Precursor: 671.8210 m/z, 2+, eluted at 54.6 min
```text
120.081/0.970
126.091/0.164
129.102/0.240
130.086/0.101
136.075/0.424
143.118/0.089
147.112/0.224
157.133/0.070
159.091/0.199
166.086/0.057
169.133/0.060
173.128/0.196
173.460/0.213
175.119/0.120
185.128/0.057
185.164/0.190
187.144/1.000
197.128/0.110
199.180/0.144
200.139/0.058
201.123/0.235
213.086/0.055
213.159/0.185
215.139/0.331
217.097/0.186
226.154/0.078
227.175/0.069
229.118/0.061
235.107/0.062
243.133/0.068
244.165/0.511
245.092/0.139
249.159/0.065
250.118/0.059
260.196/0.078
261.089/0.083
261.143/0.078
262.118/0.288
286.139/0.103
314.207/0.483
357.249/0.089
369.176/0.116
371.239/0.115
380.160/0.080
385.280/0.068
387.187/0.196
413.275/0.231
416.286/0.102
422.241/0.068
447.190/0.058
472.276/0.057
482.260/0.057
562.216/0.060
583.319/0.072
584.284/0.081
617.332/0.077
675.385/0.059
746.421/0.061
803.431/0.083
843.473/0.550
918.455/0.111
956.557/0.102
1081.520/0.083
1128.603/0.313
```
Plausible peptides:
1. FNYDSVMEIPK, probability 99%
Chemical formula: C61H91N13O19S
Calculated mass: 1341.6275 Da
Cleavages seen: 7 of 10
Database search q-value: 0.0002
Fragment annotation: {"immonium F": 120.08, "y1-H2O+": 129.10, "y1-NH3+": 130.09, "immonium Y": 136.08, "y1+": 147.11, "y2-H2O+": 226.15, "y2+": 244.17, "b2-NH3+": 245.09, "b2+": 262.12, "y3+": 357.25, "internal SVME": 447.19, "y5+": 617.33, "y7+": 803.43, "y8+": 918.46, "y9+": 1081.52}

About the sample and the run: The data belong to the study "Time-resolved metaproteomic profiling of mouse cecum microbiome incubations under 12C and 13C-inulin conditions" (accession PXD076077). Mouse cecal microbial communities were incubated anaerobically in diluted medium with inulin, either unlabeled or uniformly 13C-labeled, to trace substrate assimilation into proteins by proteomic stable isotope probing. Samples were taken over a 24-hour time course (0–24 h) with biological replicates and analysed by label-free metaproteomics. Protein digestion was performed with trypsin. Recorded with HCD fragmentation (instrument: Orbitrap Fusion).